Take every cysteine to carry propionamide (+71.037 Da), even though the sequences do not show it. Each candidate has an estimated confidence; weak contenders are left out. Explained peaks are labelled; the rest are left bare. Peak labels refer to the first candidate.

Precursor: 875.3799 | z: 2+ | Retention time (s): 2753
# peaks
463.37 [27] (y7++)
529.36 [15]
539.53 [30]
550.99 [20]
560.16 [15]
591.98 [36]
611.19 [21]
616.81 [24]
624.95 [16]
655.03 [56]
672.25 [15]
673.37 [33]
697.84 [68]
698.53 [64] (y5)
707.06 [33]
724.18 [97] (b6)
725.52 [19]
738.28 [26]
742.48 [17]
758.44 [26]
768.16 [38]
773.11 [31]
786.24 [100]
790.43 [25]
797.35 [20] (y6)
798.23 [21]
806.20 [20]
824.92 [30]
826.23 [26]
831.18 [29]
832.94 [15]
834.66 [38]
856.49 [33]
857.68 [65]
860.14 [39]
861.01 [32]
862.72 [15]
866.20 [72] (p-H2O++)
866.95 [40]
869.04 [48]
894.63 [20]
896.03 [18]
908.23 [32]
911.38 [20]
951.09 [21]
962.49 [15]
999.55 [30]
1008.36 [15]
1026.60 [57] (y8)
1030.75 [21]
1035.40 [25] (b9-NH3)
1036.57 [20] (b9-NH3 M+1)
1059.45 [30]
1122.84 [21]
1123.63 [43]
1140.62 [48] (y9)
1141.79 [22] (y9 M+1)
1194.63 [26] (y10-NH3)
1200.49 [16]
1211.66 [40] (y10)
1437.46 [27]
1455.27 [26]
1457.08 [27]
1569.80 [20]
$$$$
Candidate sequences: {"FM(ox)EDANTQVM(ox)EFQK": "near certain, 99%"}
Modified residues: oxidation on M2 and oxidation on M10
Chemical formula: C74H112N18O27S2
Calculated monoisotopic mass: 1748.7386 Da
Error: +3.8 ppm
Explained intensity: 25%
Order taken from the database: F1-D4, M10-K14

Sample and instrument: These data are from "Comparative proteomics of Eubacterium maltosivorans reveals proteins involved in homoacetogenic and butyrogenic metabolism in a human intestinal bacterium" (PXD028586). Species sampled: Eubacterium maltosivorans. Sample details: material: cells; time: late exponential phase. Proteins were cut into peptides with trypsin. The mass spectrometer used was LTQ Orbitrap, with CID as the fragmentation method. Low-resolution MS/MS; allow 0.5 m/z on fragment masses.